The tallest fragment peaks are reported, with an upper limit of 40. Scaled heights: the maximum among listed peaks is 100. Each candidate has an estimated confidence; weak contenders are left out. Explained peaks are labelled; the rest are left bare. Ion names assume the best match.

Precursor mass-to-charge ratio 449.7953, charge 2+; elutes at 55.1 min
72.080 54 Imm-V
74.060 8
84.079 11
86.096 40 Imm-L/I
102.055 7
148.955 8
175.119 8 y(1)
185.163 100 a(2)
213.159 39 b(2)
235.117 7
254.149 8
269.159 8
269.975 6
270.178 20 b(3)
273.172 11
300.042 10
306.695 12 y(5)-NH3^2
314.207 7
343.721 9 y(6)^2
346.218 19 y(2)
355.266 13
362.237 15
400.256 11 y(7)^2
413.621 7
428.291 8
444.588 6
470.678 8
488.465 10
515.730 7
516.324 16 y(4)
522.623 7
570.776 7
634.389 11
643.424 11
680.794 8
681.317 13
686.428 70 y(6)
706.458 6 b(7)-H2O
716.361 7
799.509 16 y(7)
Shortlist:
* VLGLGLK[+43.0058]R: probable
Modifications: carbamylation on K7; Calculated mass: 897.5760 Da; Intensity explained: 65%; Bond coverage: 6 of 7; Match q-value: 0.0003; Source protein: Zinc-dependent metalloprotease (HFX_2780, I3R896); Taxon: Haloferax mediterranei; Stretches of unproven order: G5-L6

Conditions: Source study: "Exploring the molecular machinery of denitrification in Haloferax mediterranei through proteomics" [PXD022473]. The sample analysed here came from Haloferax mediterranei ATCC 33500. The study characterises the membrane proteome of the haloarchaeon Haloferax mediterranei grown anaerobically with nitrate (denitrifying conditions). Membranes were solubilised with Triton X-100 into micelles, which were enriched for denitrification enzymes by two anion-exchange chromatography steps, and the crude extract and eluates were analysed by LC-MS/MS. Sample conditions: strain: R-4 (ATCC 33500); material: membrane fraction (detergent micelles); genotype: wild type; treatment: anaerobic with 50 mM nitrate (denitrifying); time: 6 days anaerobic incubation; medium: 20% salt water with 0.5% yeast extract; extract: Triton X-100 solubilised membrane proteins; method: reversed-phase peptide LC, positive ESI QTOF, Auto MS/MS. Digested with trypsin. Fragmentation mode: CID.